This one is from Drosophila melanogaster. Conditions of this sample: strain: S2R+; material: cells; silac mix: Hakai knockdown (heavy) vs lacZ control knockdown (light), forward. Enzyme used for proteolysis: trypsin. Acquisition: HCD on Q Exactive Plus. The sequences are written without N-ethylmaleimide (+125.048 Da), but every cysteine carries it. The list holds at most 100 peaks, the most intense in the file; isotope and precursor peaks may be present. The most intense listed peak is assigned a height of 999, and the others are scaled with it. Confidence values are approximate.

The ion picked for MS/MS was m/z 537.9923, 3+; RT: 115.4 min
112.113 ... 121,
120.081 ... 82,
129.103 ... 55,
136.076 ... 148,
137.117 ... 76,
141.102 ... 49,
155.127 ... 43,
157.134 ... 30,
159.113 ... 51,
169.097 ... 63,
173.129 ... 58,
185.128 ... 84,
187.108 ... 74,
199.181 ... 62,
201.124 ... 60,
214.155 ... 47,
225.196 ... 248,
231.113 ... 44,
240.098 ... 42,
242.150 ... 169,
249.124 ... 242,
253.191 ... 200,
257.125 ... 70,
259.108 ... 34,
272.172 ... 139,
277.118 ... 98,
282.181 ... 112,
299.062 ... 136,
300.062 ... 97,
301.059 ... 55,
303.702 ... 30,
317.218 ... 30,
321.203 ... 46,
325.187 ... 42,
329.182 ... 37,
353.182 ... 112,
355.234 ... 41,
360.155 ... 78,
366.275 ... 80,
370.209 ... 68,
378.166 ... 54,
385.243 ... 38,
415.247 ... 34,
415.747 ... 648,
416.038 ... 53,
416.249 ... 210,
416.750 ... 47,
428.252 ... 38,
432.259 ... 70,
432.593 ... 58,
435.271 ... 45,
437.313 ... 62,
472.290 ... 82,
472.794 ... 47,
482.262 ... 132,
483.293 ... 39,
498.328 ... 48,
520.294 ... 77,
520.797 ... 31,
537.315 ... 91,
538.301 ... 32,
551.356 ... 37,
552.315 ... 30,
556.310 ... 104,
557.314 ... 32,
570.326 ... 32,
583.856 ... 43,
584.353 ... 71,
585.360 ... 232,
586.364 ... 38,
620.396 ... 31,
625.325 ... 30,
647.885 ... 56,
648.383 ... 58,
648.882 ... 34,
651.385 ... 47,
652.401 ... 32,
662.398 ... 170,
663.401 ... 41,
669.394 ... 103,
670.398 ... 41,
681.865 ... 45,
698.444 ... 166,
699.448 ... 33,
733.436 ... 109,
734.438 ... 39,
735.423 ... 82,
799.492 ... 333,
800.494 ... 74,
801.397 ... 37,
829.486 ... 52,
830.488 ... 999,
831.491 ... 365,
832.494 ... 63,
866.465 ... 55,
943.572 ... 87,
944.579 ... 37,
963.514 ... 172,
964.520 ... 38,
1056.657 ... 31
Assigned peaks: y1 = 185.128, y3 = 435.271, y6 = 662.398, y7 = 733.436, y8 = 830.488, y8^2 = 415.747, y9 = 943.572, y9^2 = 472.290, y10 = 1056.657, b2 = 187.108, b4 = 428.252, b5 = 556.310, b6 = 669.394, y11-NH3^2 = 584.353, y12-NH3^2 = 648.383, b2-H2O = 169.097, b3-H2O = 282.181, b6-H2O = 651.385, a2 = 159.113, internal-SIQ = 329.182, internal-QII = 355.234, internal-IQQ = 370.209, internal-IQQI = 483.293, y8^2 13C = 416.249, y8^2 13C2 = 416.750, y9^2 13C = 472.794, b5 13C = 557.314, y12-NH3^2 13C = 648.882, y6 13C = 663.401, b6 13C = 670.398, y7 13C = 734.438, y8 13C = 831.491, y8 13C2 = 832.494, y9 13C = 944.579
Best candidate: VSIQQIIPAGGLHIR(+10.01)
Assignment confidence: 99%
Close rivals: nothing close
Chemical formula: C66[13C]6H124N18[15N]4O19
Calculated monoisotopic mass: 1610.9496 Da
Precursor error: +3.4 ppm
Matched intensity: 44%
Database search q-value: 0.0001
Taxon: Drosophila melanogaster